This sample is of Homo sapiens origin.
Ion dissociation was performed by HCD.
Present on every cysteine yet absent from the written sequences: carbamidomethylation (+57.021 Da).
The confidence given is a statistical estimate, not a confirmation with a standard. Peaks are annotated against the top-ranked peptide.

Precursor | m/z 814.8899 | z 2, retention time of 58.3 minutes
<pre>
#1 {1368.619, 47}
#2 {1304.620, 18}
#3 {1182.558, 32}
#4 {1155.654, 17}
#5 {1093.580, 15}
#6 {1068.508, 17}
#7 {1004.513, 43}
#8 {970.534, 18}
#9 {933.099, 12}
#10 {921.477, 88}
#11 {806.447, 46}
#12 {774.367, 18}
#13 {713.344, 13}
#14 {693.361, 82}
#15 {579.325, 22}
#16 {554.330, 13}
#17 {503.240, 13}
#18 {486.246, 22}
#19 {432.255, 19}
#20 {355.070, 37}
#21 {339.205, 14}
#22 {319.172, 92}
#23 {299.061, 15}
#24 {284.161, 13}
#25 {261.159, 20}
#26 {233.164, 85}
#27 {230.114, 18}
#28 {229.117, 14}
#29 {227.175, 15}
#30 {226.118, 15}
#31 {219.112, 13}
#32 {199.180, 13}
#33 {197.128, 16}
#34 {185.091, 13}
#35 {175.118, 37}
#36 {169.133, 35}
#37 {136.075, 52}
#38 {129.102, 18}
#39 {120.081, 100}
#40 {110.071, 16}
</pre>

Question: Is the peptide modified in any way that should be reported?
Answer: Yes, report oxidation on M6.

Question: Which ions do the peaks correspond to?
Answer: 120.081 -> F immonium, 175.118 -> y1, 229.117 -> int DL, 233.164 -> a2, 261.159 -> b2, 319.172 -> y3, 432.255 -> y4, 579.325 -> y5, 693.361 -> y6, 806.447 -> y7, 921.477 -> y8, 1004.513 -> y9-CH4SO, 1068.508 -> y9, 1182.558 -> y10, 1304.620 -> y12-CH4SO, 1368.619 -> y12

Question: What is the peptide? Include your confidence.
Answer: LFGENM(ox)DLNFLGSR
Certainty: almost certain, 99%

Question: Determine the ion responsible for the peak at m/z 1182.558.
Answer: Peak m/z 1182.558 -> y10: the last 10 residues (NMDLNFLGSR), charge 1+.